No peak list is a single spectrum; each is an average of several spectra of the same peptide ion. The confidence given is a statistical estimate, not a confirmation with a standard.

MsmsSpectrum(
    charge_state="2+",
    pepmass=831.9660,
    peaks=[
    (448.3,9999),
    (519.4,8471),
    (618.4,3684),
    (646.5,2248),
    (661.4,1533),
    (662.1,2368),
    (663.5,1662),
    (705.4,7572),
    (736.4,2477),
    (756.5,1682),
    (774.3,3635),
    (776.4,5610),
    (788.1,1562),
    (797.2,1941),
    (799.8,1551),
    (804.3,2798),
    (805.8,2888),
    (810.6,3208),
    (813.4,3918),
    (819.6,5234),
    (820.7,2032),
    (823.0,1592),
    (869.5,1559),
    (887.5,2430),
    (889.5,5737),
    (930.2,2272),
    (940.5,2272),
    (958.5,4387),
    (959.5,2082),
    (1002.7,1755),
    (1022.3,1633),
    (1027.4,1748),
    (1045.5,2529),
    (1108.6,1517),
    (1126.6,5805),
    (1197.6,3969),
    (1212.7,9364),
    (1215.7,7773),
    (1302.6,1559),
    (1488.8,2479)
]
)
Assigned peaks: {"448.3": "y3", "1212.7": "y11", "519.4": "y4", "1215.7": "b12", "705.4": "y6", "1126.6": "b11-H2O", "889.5": "y8", "776.4": "y7", "958.5": "b9", "1197.6": "b12-H2O", "618.4": "y5", "774.3": "b7", "1045.5": "b10", "1488.8": "b14 or y13", "887.5": "b8", "940.5": "b9-H2O", "959.5": "b9 iso1", "1002.7": "y9", "756.5": "b7-H2O", "663.5": "y12++", "823.0": "prec-H2O++", "869.5": "b8-H2O", "661.4": "b6"}
Sequence: SSYLPLILASVAC[Carbamidomethyl]IR
Est. probability: 99%
Chemical formula: C75H127N19O21S
Share of listed intensity explained: 70%
Backbone bonds with an ion: 9 of 14
Protein: Vacuolar protein 8 (vac8, O43028)
Position in protein: 303-317
Organism: Schizosaccharomyces pombe
Residues whose order the peaks leave open: S1-Y3, P5-L6, C13-R15

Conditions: Source organism: Schizosaccharomyces pombe. Which fragmentation method? CID. Fragment masses are of low resolution, good to about 0.5 m/z.